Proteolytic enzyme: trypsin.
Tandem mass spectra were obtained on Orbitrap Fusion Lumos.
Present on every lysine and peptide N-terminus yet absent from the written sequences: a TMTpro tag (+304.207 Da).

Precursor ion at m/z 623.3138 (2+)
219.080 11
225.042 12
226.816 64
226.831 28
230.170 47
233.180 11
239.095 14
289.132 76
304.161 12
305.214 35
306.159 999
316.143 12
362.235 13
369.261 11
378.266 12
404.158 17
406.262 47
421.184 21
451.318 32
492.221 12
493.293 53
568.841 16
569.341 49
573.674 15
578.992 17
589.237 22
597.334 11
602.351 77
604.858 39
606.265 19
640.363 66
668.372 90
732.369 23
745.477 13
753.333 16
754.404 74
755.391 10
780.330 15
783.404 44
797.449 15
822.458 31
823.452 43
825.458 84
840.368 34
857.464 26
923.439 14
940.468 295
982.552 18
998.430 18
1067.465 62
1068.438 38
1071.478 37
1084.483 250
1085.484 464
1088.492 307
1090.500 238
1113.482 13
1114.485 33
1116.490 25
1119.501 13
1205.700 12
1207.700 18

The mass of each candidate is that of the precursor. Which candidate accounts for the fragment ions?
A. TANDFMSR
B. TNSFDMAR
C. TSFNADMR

Candidate C.

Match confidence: almost certain
Labelled peaks: y2-NH3 = 289.132, cleaved tag = 305.214, y2 = 306.159, a1 = 378.266, y3-NH3 = 404.158, b1 = 406.262, y3 = 421.184, y4 = 492.221, b2 = 493.293, y5-NH3 = 589.237, y5 = 606.265, b3 = 640.363, y6 = 753.333, b4 = 754.404, y7 = 840.368, b6-NH3 = 923.439, b6 = 940.468